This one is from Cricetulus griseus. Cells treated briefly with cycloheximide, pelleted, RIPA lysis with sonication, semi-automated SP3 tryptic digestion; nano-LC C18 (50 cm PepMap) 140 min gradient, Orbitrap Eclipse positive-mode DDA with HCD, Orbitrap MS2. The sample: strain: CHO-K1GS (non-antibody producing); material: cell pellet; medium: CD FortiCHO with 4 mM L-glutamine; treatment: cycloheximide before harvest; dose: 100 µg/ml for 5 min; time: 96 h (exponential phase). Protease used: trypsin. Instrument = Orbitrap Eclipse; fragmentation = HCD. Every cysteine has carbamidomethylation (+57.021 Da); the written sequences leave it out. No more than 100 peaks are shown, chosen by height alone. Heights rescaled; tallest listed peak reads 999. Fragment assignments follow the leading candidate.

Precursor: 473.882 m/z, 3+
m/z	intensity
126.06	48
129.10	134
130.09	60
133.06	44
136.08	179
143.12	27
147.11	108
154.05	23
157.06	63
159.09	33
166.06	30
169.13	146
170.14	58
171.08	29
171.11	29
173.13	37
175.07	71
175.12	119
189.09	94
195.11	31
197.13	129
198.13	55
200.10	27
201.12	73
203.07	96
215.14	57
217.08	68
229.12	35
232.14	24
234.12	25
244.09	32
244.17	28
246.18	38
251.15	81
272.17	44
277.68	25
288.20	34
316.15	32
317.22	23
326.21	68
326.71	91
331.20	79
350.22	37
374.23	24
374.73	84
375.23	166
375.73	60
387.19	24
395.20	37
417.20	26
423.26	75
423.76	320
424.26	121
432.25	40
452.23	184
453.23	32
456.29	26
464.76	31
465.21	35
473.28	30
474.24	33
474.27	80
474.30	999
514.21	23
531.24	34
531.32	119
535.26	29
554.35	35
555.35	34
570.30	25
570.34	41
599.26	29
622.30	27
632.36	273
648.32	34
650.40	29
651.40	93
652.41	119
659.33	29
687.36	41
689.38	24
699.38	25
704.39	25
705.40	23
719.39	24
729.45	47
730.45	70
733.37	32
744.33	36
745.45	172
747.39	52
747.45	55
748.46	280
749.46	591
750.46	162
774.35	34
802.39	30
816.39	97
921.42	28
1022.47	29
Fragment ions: 175.12 y1 +R | 272.17 y2 +P | 659.33 y5 +YSH | 774.35 y6 +D | 921.42 y7 +F | 1022.47 y8 +T | 244.09 b2 +DQ | 136.08 immonium Y
Peptide call: DQGPTFDYSHPR
Assignment confidence: 90%
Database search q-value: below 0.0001; Species: Cricetulus griseus; Neutral mass: 1418.624 Da; Residues whose order the peaks leave open: D1-Q2, G3-P4, Y8-H10